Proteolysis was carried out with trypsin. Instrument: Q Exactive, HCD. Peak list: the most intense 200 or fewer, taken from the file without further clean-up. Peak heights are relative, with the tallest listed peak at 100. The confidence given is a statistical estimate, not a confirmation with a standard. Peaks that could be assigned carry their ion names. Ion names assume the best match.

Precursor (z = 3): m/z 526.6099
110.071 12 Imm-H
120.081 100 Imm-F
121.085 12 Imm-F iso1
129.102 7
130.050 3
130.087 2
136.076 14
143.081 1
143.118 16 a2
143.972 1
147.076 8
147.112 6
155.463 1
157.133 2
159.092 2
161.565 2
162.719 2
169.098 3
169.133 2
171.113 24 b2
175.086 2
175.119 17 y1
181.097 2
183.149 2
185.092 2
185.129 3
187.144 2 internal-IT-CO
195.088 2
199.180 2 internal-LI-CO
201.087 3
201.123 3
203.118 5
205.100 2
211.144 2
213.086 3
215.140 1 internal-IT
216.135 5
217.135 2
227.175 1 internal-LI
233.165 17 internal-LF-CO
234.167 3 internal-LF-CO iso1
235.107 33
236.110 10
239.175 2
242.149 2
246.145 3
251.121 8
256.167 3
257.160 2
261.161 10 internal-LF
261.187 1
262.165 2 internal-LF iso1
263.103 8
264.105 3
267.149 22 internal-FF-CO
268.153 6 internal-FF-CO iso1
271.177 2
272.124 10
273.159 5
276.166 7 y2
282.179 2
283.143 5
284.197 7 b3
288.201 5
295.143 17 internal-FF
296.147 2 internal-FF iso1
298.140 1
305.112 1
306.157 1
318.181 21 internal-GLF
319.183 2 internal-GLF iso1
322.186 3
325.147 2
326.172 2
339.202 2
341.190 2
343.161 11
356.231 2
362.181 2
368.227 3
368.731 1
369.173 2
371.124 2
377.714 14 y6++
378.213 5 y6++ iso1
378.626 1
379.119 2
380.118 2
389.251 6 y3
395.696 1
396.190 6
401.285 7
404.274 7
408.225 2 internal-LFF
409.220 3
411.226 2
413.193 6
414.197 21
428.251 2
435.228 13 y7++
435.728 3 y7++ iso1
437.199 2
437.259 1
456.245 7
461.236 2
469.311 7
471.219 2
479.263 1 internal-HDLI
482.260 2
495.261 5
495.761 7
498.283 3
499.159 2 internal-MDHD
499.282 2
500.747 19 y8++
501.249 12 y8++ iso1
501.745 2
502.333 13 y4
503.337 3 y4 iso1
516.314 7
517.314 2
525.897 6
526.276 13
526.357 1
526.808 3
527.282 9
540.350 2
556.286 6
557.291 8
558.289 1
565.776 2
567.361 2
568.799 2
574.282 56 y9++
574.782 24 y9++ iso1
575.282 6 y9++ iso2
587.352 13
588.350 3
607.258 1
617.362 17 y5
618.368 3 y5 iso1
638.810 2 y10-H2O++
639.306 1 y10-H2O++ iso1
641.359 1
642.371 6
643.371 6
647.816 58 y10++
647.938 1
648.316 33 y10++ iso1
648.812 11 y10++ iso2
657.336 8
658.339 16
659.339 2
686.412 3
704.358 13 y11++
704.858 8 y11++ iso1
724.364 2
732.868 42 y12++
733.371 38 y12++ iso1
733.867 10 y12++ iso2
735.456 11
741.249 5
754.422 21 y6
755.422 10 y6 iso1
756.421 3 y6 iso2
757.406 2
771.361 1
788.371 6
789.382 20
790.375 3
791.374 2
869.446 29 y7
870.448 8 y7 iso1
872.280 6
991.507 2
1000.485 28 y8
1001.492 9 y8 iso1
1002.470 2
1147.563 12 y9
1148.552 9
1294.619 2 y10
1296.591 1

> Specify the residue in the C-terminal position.
Residue: arginine (R).

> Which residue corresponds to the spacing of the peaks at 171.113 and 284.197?
The gap equals 113.084 and corresponds to leucine or isoleucine (L/I), which has a residue mass of 113.084.

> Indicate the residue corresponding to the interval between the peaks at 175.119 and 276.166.
Observed difference: 101.047. Matching residue: threonine (T). Residue mass: 101.048.

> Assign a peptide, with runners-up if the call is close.
IGLFFMDHDLITR
Conf.: 0.99

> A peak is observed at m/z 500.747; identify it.
At m/z 500.747 the ion is y8++, which denotes the last 8 residues (MDHDLITR), charge 2+.